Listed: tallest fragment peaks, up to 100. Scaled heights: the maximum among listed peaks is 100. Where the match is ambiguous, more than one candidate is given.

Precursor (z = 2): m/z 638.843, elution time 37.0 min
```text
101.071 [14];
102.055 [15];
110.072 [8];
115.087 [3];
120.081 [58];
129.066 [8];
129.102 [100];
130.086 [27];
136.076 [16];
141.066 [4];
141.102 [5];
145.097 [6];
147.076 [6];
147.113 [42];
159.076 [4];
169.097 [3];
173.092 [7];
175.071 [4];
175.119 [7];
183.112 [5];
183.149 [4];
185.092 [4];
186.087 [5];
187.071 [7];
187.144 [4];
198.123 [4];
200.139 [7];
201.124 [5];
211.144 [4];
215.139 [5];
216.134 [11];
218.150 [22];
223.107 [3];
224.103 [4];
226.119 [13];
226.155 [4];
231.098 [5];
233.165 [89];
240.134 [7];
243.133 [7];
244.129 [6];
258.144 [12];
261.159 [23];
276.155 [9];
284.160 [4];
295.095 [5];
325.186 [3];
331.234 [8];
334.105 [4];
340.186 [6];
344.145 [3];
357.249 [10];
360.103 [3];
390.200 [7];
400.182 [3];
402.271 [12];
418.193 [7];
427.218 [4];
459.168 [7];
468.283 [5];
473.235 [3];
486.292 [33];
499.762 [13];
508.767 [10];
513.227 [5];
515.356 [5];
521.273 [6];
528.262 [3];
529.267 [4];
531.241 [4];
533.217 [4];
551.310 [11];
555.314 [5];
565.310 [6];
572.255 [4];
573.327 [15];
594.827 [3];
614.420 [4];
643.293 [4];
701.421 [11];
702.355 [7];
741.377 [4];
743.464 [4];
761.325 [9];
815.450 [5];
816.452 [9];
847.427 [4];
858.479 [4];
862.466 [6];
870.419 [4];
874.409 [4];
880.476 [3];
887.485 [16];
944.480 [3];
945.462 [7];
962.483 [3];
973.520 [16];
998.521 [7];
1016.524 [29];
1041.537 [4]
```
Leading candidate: FIEADKSPLEK
Match confidence: 0.99
Next best: none close
Mods: none | Elemental formula: C58H93N13O19 | Theoretical neutral mass: 1275.6711 Da | Backbone bonds with an ion: 9 of 10 | Protein match: Eukaryotic translation initiation factor 3 subunit A (eIF3a, Q9VN25) | Position in protein: 345-355 | Precursor neutral mass: 1275.671 Da | Residues the ladder does not order: P8-L9
Annotation:
mz,ion
147.113,y1
276.155,y2
486.292,y4
573.327,y5
701.421,y6
816.452,y7
887.485,y8
1016.524,y9
508.767,y9^2
565.310,y10^2
261.159,b2
390.200,b3
129.102,y1-H2O
130.086,y1-NH3
258.144,y2-H2O
468.283,y4-H2O
555.314,y5-H2O
998.521,y9-H2O
499.762,y9-H2O^2
233.165,a2
159.076,internal AD-CO
183.149,internal PL-CO
185.092,internal SP
187.071,internal AD
198.123,internal KS-H2O
211.144,internal PL
215.139,internal IE-CO
216.134,internal KS
243.133,internal IE
244.129,internal DK
340.186,internal PLE
427.218,internal SPLE
102.055,imm(E)
120.081,imm(F)

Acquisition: Material from Drosophila melanogaster was analysed. Cleavage enzyme: trypsin. Peptides were fragmented with HCD and the spectra were recorded on Q Exactive.